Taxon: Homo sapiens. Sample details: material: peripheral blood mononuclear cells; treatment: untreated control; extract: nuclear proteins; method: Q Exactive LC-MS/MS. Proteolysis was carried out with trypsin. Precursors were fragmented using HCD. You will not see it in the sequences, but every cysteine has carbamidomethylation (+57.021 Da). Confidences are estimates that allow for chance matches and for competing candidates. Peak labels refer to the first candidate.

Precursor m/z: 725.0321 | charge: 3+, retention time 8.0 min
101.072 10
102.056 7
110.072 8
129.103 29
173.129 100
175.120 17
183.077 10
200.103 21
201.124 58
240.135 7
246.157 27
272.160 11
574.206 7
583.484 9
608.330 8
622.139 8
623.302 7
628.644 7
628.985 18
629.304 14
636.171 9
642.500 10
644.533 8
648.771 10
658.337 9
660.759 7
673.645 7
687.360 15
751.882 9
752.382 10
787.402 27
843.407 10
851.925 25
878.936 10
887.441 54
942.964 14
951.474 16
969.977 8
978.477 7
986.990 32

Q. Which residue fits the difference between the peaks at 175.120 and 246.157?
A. That is a gap of 71.037, so it matches alanine (A) (residue mass 71.037).

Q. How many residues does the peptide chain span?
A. The peptide has 19 residues.

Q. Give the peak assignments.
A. 175.120 = y1 +R, 246.157 = y2 +A, 687.360 = y11^2, 751.882 = y12^2 +E, 787.402 = y13^2 +A, 851.925 = y14^2 +E, 887.441 = y15^2 +A, 951.474 = y16^2 +Q, 986.990 = y17^2 +A, 201.124 = b2 +SL, 272.160 = b3 +A, 878.936 = y15-NH3^2, 942.964 = y16-NH3^2, 978.477 = y17-NH3^2, 173.129 = a2, 200.103 = int. AQ, 101.072 = immonium Q, 102.056 = immonium E, 752.382 = y12^2 isotope

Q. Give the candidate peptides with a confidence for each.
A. SLAQAEAEKQKEEAEREAR
Probability correct: 0.99